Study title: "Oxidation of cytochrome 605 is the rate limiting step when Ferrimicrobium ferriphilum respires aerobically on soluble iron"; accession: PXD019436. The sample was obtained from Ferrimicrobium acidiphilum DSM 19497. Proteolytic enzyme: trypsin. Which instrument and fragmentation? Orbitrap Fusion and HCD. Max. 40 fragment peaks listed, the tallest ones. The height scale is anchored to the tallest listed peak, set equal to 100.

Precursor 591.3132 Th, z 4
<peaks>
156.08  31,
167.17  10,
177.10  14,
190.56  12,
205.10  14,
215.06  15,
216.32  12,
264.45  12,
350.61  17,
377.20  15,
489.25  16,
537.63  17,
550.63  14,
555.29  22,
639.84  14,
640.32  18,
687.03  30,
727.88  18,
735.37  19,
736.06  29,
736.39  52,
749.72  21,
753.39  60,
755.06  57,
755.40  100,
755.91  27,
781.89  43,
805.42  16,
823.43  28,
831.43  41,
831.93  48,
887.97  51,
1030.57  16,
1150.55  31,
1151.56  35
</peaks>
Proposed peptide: VGFGNIIVFHKPANDPTTANIH
How sure: 0.99
Mods: none; Precursor error: +0.3 ppm; Bonds covered: 10 of 21; Protein: Signal peptidase I (sipT, A0A0D8FXK4); Residues: 76-97; Taxon: Ferrimicrobium acidiphilum; Observed mass: 2361.224 Da; Stretches of unproven order: G4-I6, F9-K11, P12-D15, P16-T17, T18-I21
Peak labels: 156.08 -> y1; 555.29 -> y5; 753.39 -> y7; 377.20 -> y7^2; 1150.55 -> y11; 781.89 -> y14^2; 831.43 -> y15^2; 887.97 -> y16^2; 687.03 -> y19^3; 736.06 -> y20^3; 755.06 -> y21^3; 736.39 -> b21^3; 735.37 -> y7-H2O; 177.10 -> internal GF-CO; 205.10 -> internal GF; 755.40 -> y21^3 iso1; 831.93 -> y15^2 iso1; 1151.56 -> y11 iso1